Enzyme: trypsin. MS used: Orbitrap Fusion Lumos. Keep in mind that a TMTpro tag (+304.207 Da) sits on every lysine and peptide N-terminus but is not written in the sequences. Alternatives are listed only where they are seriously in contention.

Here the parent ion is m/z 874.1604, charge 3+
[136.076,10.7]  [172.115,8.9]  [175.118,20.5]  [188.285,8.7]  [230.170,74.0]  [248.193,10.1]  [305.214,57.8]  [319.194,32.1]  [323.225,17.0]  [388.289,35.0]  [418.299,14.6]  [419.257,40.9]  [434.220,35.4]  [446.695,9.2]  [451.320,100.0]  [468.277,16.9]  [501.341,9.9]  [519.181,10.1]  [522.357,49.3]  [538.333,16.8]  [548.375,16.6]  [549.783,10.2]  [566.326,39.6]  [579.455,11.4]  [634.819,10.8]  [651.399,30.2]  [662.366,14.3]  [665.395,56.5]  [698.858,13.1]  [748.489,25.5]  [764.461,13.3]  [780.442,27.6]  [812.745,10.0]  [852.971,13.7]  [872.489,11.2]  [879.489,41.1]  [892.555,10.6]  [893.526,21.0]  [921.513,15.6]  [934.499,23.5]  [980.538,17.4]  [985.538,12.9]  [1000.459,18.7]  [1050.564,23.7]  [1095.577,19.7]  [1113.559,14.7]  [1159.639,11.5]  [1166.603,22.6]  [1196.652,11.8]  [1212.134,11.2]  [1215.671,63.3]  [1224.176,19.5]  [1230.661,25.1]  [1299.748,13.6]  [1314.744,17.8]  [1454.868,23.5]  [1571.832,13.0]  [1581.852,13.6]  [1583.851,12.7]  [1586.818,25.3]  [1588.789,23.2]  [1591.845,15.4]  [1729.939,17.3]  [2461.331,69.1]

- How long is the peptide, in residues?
  Residue count: 15.

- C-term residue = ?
  It is lysine (K).

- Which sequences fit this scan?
  NFVVDTADKELEEAK
Reliability: secure
Also possible: n/a

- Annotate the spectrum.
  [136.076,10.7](unassigned)  [172.115,8.9](unassigned)  [175.118,20.5](unassigned)  [188.285,8.7](unassigned)  [230.170,74.0](unassigned)  [248.193,10.1](unassigned)  [305.214,57.8](cleaved tag)  [319.194,32.1](unassigned)  [323.225,17.0](unassigned)  [388.289,35.0](unassigned)  [418.299,14.6](unassigned)  [419.257,40.9](b(1))  [434.220,35.4](unassigned)  [446.695,9.2](unassigned)  [451.320,100.0](y(1))  [468.277,16.9](unassigned)  [501.341,9.9](unassigned)  [519.181,10.1](unassigned)  [522.357,49.3](y(2))  [538.333,16.8](a(2))  [548.375,16.6](unassigned)  [549.783,10.2](unassigned)  [566.326,39.6](b(2))  [579.455,11.4](unassigned)  [634.819,10.8](unassigned)  [651.399,30.2](y(3))  [662.366,14.3](unassigned)  [665.395,56.5](b(3))  [698.858,13.1](unassigned)  [748.489,25.5](unassigned)  [764.461,13.3](b(4))  [780.442,27.6](y(4))  [812.745,10.0](unassigned)  [852.971,13.7](unassigned)  [872.489,11.2](unassigned)  [879.489,41.1](b(5))  [892.555,10.6](unassigned)  [893.526,21.0](y(5))  [921.513,15.6](unassigned)  [934.499,23.5](unassigned)  [980.538,17.4](b(6))  [985.538,12.9](b(12)^2+)  [1000.459,18.7](unassigned)  [1050.564,23.7](unassigned)  [1095.577,19.7](unassigned)  [1113.559,14.7](unassigned)  [1159.639,11.5](unassigned)  [1166.603,22.6](b(8))  [1196.652,11.8](unassigned)  [1212.134,11.2](unassigned)  [1215.671,63.3](unassigned)  [1224.176,19.5](unassigned)  [1230.661,25.1](unassigned)  [1299.748,13.6](unassigned)  [1314.744,17.8](unassigned)  [1454.868,23.5](y(7))  [1571.832,13.0](unassigned)  [1581.852,13.6](unassigned)  [1583.851,12.7](unassigned)  [1586.818,25.3](unassigned)  [1588.789,23.2](unassigned)  [1591.845,15.4](unassigned)  [1729.939,17.3](unassigned)  [2461.331,69.1](unassigned)

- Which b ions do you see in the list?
  b1, b2, b3, b4, b5, b6, b8 and b12.

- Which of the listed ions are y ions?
  y1, y2, y3, y4, y5 and y7.